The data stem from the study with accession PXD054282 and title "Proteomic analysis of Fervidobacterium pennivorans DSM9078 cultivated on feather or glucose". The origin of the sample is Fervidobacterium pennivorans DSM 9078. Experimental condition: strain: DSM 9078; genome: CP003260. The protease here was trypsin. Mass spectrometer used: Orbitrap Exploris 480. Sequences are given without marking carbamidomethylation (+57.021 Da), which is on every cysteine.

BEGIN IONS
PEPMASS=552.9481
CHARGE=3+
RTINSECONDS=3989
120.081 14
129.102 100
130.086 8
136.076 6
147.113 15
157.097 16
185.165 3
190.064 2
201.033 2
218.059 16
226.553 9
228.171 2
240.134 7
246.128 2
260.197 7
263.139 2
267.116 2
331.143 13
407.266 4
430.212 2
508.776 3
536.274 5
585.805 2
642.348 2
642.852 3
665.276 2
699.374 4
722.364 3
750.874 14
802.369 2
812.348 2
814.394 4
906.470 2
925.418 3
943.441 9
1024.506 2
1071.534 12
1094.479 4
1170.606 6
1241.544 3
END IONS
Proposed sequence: GVGCLVKEDYEFLK
Reliability: 99%
Mods: only the fixed ones | Error: -0.3 ppm | Matched intensity: 84% | Bond coverage: 11 of 13 | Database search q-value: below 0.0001 | Protein's organism: Fervidobacterium pennivorans | Order not shown by the fragments: G1-V2, Y10-E11
Assigned peaks: 129.102 [a2]; 157.097 [b2]; 218.059 [internal-GC]; 147.113 [y1]; 120.081 [immonium F]; 750.874 [y12(2+)]; 331.143 [internal-GCL]; 1071.534 [y8]; 943.441 [y7]; 130.086 [y1-NH3]; 260.197 [y2]; 136.076 [immonium Y]; 1170.606 [y9]; 536.274 [y8(2+)]; 814.394 [y6]; 407.266 [y3]; 699.374 [y5]; 642.852 [y10(2+) M+1]; 722.364 [y11(2+)]; 430.212 [internal-VGCL]; 190.064 [internal-GC-CO]; 642.348 [y10(2+)]; 585.805 [y9(2+)]; 228.171 [internal-VK]